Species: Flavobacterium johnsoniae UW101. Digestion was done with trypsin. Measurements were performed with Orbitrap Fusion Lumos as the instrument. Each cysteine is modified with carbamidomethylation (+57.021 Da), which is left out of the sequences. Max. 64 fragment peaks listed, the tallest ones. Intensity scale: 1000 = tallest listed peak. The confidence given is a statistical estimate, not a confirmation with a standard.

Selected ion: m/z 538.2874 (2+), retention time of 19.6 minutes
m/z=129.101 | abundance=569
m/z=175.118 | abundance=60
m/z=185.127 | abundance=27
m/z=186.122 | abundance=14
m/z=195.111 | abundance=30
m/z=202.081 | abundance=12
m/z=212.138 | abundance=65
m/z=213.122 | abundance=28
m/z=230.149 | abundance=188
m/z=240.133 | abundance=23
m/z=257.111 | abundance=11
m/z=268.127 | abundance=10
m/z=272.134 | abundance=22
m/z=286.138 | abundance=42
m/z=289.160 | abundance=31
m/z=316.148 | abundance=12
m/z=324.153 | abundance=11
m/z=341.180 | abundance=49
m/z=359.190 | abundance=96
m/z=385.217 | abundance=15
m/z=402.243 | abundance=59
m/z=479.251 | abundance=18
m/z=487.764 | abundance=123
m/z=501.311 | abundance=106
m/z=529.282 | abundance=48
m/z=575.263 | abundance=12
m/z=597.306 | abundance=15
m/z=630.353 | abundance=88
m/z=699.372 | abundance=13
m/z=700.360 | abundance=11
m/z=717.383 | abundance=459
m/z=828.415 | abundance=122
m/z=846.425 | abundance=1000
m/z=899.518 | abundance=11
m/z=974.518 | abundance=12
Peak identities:
y1 +R 175.118
y2 +N 289.160
y3 +L 402.243
y4 +V 501.311
y5 +E 630.353
y6 +S 717.383
y7 +E 846.425
y8 +K 974.518
y8++ 487.764
b2 +TK 230.149
b3 +E 359.190
b5 +SE 575.263
y2-NH3 272.134
y3-NH3 385.217
y6-H2O 699.372
y6-NH3 700.360
y7-H2O 828.415
y8-NH3++ 479.251
b2-H2O 212.138
b2-NH3 213.122
b3-H2O 341.180
prec-H2O++ 529.282
int SEV 316.148
Interpretation: TKESEVLNR (0.99)
Mods: none
Molecular formula: C44H78N14O17
Precursor mass error: -6.2 ppm
Share of listed intensity explained: 77%
Cleavages seen: 8 of 8
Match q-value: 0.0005
From protein: Large ribosomal subunit protein uL23 (rplW, A5FMZ8)
Measured neutral mass: 1074.560 Da
Specificity: one end was not made by the enzyme
Order not shown by the fragments: none